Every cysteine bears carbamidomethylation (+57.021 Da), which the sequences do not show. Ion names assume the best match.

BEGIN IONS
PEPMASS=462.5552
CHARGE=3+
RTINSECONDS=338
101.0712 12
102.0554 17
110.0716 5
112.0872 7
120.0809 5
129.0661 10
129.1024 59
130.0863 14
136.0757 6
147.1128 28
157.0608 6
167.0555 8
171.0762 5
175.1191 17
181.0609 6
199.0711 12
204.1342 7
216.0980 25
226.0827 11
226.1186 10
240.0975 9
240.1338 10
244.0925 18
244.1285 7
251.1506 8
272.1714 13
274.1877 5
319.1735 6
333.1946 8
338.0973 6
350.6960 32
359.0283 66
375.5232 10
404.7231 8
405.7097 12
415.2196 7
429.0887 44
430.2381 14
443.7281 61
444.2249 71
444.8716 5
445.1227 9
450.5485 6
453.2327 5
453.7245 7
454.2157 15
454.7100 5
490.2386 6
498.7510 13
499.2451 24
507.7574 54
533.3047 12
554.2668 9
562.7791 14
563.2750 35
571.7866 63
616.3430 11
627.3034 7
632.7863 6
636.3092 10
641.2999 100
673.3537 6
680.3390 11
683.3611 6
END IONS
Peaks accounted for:
175.1191,y1+ +R
272.1714,y2+ +P
350.6960,y6++
415.2196,y7++ +E
443.7281,y8++ +G
507.7574,y9++ +Q
571.7866,y10++ +Q
636.3092,y11++ +E
244.0925,b2+ +NE
683.3611,y6-NH3+
498.7510,y9-H2O++
499.2451,y9-NH3++
562.7791,y10-H2O++
563.2750,y10-NH3++
627.3034,y11-H2O++
226.0827,b2-H2O+
216.0980,a2+
101.0712,immonium Q
102.0554,immonium E
112.0872,immonium R-NH3
Best hit: NEQQGEGSQRPR
ID confidence: 99%
Chemical formula: C53H88N22O22
Cleavages seen: 8 of 11
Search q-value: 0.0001
Order not shown by the fragments: G7-R10

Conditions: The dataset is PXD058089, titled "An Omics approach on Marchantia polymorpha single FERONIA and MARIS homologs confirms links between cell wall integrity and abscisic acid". Biological source: Marchantia polymorpha. Sample details: run type: fraction series; material: thallus with rhizoids; pooled conditions: Tak-1, Tak-2, Mpfer-1, Mpmri-1; extract: strong cation exchange fractionation; fraction: SCX fraction 7. Enzymatic digestion was performed using trypsin. MS/MS on Q Exactive Plus, fragmentation by HCD.